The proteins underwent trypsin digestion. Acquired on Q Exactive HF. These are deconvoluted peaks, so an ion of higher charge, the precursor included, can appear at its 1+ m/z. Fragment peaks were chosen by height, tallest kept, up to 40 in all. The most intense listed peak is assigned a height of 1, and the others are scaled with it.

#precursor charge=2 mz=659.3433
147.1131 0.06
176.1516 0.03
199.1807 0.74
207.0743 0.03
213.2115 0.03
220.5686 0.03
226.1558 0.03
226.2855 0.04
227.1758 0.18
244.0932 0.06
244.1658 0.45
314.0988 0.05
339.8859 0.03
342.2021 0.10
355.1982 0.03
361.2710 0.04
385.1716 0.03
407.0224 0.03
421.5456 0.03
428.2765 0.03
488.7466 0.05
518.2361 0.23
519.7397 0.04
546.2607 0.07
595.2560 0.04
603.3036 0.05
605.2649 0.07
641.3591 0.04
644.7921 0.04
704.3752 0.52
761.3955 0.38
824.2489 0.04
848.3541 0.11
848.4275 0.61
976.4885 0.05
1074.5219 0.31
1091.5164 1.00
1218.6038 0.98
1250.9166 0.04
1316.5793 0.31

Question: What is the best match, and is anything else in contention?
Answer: LIDQSGPPHEPK
Match confidence: 99%

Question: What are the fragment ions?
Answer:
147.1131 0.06 [y1+]
176.1516 0.03 [?]
199.1807 0.74 [a2+]
207.0743 0.03 [?]
213.2115 0.03 [?]
220.5686 0.03 [?]
226.1558 0.03 [y2-H2O+]
226.2855 0.04 [?]
227.1758 0.18 [b2+]
244.0932 0.06 [internal-DQ]
244.1658 0.45 [y2+]
314.0988 0.05 [?]
339.8859 0.03 [?]
342.2021 0.10 [b3+]
355.1982 0.03 [y3-H2O+]
361.2710 0.04 [?]
385.1716 0.03 [?]
407.0224 0.03 [?]
421.5456 0.03 [?]
428.2765 0.03 [?]
488.7466 0.05 [y9++]
518.2361 0.23 [?]
519.7397 0.04 [?]
546.2607 0.07 [y10++]
595.2560 0.04 [?]
603.3036 0.05 [?]
605.2649 0.07 [?]
641.3591 0.04 [?]
644.7921 0.04 [?]
704.3752 0.52 [y6+]
761.3955 0.38 [y7+]
824.2489 0.04 [?]
848.3541 0.11 [?]
848.4275 0.61 [y8+]
976.4885 0.05 [y9+]
1074.5219 0.31 [b10+]
1091.5164 1.00 [y10+]
1218.6038 0.98 [?]
1250.9166 0.04 [?]
1316.5793 0.31 [?]

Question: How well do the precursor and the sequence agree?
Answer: Calculated m/z: 659.3435; error: -0.3 ppm.

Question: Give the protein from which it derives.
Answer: Double-stranded RNA-specific adenosine deaminase (Adar, Q99MU3), residues 695 to 706.

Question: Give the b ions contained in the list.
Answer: b2, b3 and b10.

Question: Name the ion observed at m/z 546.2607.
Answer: That's y10++ at m/z 546.2607, in other words the last 10 residues (DQSGPPHEPK), charge 2+.